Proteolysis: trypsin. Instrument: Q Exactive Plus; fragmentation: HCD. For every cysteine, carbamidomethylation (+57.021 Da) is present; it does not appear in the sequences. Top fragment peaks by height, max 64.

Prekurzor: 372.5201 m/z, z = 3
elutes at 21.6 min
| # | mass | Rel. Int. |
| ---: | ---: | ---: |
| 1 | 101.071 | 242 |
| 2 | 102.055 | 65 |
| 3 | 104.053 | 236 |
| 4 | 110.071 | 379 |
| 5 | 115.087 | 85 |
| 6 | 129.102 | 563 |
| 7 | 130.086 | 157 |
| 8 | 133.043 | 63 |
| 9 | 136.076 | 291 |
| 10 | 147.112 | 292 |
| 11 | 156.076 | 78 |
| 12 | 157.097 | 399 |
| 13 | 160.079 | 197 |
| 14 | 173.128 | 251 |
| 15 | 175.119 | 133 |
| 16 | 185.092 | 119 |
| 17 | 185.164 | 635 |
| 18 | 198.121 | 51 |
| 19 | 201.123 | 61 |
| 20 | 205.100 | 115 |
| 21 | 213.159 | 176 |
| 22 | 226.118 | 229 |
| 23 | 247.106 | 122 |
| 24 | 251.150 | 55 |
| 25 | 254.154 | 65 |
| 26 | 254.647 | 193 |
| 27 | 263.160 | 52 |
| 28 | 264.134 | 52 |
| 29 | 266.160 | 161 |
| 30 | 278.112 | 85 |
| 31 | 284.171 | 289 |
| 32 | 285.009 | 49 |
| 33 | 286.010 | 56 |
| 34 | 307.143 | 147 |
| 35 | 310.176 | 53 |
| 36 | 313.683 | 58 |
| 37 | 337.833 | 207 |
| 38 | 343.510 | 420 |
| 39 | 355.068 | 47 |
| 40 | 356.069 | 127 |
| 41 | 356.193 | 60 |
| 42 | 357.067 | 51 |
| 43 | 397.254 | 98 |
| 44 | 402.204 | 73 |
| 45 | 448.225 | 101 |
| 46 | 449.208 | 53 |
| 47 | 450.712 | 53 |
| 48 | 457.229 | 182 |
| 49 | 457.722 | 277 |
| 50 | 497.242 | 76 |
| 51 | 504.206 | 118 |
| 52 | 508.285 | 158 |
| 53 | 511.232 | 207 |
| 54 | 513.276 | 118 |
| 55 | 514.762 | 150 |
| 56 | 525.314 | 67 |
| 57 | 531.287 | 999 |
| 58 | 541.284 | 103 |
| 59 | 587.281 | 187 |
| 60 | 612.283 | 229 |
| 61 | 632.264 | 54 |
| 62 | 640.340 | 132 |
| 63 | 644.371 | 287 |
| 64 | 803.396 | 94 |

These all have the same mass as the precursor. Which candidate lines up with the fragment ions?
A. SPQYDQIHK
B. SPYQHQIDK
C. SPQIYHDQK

Option A: SPQYDQIHK.

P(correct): 99%
Fragment assignments: 147.112 = y1+; 284.171 = y2+; 397.254 = y3+; 525.314 = y4+; 263.160 = y4++; 640.340 = y5+; 803.396 = y6+; 402.204 = y6++; 514.762 = y8++; 343.510 = y8+++; 185.092 = b2+; 129.102 = y1-H2O+; 130.086 = y1-NH3+; 266.160 = y2-H2O+; 508.285 = y4-NH3+; 254.647 = y4-NH3++; 457.229 = y7-H2O++; 457.722 = y7-NH3++; 157.097 = a2+; 504.206 = internal-PQYD; 632.264 = internal-PQYDQ; 101.071 = imm Q; 110.071 = imm H; 136.076 = imm Y